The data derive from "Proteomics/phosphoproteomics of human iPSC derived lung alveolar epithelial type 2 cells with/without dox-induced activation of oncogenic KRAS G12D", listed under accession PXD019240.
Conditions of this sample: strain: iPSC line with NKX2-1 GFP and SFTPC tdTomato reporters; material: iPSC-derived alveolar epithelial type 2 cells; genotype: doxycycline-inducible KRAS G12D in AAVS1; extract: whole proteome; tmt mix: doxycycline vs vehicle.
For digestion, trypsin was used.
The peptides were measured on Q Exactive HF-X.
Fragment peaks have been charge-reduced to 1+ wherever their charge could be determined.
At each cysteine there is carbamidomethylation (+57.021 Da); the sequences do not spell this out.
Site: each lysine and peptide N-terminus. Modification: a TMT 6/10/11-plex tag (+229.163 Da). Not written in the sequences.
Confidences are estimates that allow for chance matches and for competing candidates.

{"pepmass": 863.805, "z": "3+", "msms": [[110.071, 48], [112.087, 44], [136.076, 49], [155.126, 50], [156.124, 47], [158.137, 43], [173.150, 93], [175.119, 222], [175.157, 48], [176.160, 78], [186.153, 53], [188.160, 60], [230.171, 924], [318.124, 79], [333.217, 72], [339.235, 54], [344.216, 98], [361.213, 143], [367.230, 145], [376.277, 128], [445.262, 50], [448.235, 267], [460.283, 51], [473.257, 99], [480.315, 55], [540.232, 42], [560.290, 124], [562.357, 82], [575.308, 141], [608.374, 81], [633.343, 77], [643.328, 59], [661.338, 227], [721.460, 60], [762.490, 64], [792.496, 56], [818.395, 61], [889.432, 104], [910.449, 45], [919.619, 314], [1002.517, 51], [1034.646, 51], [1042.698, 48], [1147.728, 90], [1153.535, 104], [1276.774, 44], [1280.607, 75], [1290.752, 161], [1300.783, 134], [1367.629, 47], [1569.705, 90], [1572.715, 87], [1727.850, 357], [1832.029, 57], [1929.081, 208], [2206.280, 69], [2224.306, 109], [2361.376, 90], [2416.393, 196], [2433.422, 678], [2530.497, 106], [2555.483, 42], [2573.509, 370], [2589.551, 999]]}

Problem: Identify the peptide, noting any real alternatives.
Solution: NESTPPSEELELDKWK - secure

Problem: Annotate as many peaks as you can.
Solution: 376.277 -> y1+ | 562.357 -> y2+ | 919.619 -> y3+ | 1034.646 -> y4+ | 1147.728 -> y5+ | 1276.774 -> y6+ | 1832.029 -> y11+ | 1929.081 -> y12+ | 344.216 -> b1+ | 473.257 -> b2+ | 560.290 -> b3+ | 661.338 -> b4+ | 643.328 -> b4-H2O+ | 445.262 -> a2+ | 633.343 -> a4+ | 230.171 -> tag ion